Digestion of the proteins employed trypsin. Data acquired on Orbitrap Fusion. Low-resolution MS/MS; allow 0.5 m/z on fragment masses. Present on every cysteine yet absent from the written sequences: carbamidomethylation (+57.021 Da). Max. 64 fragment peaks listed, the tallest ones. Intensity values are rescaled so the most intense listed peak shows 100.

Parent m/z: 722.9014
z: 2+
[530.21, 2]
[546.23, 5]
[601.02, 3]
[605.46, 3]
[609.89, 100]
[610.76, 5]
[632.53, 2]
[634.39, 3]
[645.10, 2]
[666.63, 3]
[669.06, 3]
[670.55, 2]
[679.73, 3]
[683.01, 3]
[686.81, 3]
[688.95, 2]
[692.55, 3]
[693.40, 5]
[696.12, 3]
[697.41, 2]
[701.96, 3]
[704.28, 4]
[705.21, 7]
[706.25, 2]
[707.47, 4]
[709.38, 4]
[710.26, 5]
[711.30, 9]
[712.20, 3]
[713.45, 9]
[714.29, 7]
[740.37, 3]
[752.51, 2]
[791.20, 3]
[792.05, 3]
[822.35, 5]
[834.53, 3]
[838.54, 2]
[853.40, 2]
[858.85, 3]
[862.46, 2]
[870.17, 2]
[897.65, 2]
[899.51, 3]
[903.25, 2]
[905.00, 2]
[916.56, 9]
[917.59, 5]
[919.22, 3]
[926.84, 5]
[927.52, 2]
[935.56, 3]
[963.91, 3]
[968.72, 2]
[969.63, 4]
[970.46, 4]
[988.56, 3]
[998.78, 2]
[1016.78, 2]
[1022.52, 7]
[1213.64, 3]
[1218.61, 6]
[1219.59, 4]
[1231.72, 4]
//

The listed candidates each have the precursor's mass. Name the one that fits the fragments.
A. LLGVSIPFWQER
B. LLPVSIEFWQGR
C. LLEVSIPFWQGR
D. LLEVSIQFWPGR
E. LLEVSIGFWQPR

B; LLPVSIEFWQGR. The counts of b and y ions that match are 4 for A, 11 for B, 9 for C, 5 for D and 5 for E.

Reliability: 99%
Fragment matches:
546.23	y(4)
605.46	b(6)-H2O
609.89	y(10)++
693.40	y(5)
713.45	parent-H2O++
752.51	b(7)
822.35	y(6)
899.51	b(8)
1022.52	y(8)
1213.64	b(10)
1218.61	y(10)
1219.59	y(10) iso1